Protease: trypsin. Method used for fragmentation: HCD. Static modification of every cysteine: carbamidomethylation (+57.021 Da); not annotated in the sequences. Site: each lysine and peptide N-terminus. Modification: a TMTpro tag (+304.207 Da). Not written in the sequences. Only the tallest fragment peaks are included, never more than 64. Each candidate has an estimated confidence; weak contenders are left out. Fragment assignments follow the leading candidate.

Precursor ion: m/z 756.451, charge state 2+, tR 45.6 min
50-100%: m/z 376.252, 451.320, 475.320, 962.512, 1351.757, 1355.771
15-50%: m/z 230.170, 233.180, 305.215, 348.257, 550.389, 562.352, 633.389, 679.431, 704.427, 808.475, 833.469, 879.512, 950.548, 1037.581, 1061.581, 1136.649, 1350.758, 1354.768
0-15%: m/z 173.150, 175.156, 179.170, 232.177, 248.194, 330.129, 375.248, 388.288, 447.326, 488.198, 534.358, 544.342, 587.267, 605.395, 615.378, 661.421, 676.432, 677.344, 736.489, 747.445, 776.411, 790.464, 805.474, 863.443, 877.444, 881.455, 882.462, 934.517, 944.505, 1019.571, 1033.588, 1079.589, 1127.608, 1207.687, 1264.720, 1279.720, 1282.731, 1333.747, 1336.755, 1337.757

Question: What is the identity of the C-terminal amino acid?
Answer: Lysine, i.e. K.

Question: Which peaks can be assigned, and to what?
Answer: 451.320 y1 | 550.389 y2 | 679.431 y3 | 808.475 y4 | 879.512 y5 | 950.548 y6 | 1037.581 y7 | 1136.649 y8 | 376.252 b1 | 475.320 b2 | 562.352 b3 | 633.389 b4 | 704.427 b5 | 833.469 b6 | 962.512 b7 | 1061.581 b8 | 661.421 y3-H2O | 790.464 y4-H2O | 1019.571 y7-H2O | 544.342 b3-H2O | 615.378 b4-H2O | 944.505 b7-H2O | 348.257 a1 | 447.326 a2 | 534.358 a3 | 605.395 a4 | 676.432 a5 | 805.474 a6 | 934.517 a7 | 1033.588 a8 | 747.445 p-H2O++ | 330.129 int AEE | 305.215 whole tag

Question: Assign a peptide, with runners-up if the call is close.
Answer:
- AVSAAEEVK (0.99)

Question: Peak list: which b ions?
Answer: b1, b2, b3, b4, b5, b6, b7 and b8.

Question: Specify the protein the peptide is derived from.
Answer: Transport and Golgi organization protein 1 homolog (MIA3, Q5JRA6, Homo sapiens), residues 1559 to 1567.

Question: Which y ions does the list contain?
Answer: y1, y2, y3, y4, y5, y6, y7 and y8.